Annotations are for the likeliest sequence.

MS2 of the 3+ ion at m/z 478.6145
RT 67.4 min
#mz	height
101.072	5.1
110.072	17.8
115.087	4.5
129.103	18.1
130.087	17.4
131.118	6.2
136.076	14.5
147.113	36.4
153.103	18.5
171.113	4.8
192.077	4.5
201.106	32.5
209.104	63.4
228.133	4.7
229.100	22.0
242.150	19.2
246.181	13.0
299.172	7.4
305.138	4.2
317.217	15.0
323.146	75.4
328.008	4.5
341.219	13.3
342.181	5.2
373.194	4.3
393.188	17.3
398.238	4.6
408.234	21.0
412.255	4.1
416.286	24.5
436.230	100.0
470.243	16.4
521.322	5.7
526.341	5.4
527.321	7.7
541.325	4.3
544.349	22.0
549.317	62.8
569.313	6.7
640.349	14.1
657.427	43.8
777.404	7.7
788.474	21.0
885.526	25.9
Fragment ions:
y1 +K	147.113
y2 +V	246.181
y3 +A	317.217
y4 +V	416.286
y5 +Q	544.349
y6 +L	657.427
y7 +M	788.474
y8 +P	885.526
b2 +AH	209.104
b3 +N	323.146
b4 +L	436.230
b5 +L	549.317
b7 +PM	777.404
y1-H2O	129.103
y1-NH3	130.087
y5-NH3	527.321
b3-H2O	305.138
a4	408.234
a5	521.322
internal-VA	171.113
internal-PM-CO	201.106
internal-NL	228.133
internal-PM	229.100
internal-LQ	242.150
internal-QVA	299.172
internal-NLL	341.219
internal-QVAV	398.238
internal-LQVA	412.255
internal-PMLQ	470.243
internal-PMLQV	569.313
internal-PMLQVA	640.349
imm Q	101.072
imm H	110.072
Suggested sequence: AHNLLPMLQVAVK - firm, 99%
Formula: C65H112N18O16S | Bond coverage: 11 of 12

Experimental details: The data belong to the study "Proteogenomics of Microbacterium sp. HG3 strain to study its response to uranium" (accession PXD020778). The sample was sourced from Microbacterium sp. Recorded for this sample: strain: HG3. The digest was prepared with trypsin. MS/MS acquired on Q Exactive HF.